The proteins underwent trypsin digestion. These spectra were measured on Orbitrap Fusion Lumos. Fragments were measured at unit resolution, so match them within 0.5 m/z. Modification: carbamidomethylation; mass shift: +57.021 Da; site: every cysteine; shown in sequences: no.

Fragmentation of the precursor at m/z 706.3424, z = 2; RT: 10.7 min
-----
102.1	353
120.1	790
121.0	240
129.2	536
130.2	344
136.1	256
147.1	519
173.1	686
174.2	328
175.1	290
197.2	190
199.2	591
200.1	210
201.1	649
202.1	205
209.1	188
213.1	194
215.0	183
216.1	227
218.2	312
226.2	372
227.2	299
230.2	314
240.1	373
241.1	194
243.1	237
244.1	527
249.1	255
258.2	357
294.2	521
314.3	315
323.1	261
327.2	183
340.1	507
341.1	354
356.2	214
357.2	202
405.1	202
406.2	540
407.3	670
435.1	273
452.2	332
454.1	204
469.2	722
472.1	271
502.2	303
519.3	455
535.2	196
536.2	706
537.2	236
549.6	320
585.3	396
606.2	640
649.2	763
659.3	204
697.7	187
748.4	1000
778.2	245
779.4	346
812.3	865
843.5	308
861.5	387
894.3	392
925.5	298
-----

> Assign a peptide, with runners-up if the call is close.
#1 ENNELYLELM(+15.99)K 0.99

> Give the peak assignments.
y1 (147.1); y2 (294.2); y3 (407.3); y4 (536.2); y5 (649.2); y6 (812.3); y7 (925.5); b2 (244.1); b3-18 (340.1); a1 (102.1); a2 (216.1); imm. Y (136.1); y4 13C (537.2)